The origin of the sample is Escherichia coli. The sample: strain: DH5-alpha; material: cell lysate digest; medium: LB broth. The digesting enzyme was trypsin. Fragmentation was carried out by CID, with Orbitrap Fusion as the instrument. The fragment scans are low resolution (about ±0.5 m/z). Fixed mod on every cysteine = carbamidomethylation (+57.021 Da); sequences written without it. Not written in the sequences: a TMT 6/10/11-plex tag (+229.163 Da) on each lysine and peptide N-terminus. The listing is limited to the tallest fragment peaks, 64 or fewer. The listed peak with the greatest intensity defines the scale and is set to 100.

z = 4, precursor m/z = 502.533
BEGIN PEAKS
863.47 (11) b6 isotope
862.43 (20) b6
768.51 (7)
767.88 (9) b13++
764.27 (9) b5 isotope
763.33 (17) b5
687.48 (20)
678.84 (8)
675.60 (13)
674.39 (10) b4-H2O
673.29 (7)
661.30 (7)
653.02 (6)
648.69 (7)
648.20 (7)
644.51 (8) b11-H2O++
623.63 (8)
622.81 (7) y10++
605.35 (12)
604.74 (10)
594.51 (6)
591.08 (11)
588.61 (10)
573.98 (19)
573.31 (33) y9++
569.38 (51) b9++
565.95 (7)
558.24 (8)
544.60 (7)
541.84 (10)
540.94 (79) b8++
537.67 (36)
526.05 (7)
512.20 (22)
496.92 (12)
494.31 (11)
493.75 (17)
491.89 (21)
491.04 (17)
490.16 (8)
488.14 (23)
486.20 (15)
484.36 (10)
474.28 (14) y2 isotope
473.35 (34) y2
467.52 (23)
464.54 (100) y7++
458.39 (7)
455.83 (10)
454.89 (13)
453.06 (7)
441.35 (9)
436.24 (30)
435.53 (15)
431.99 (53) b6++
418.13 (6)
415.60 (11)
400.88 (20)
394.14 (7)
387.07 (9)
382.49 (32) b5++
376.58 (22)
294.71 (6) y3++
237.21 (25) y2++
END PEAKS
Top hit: SVEFAVFAGPANDPK (0.99)
Modifications: only the fixed ones
Matched intensity: 47%
Bond coverage: 6 of 14
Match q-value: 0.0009
Organism: Escherichia coli
Measured neutral mass: 2006.103 Da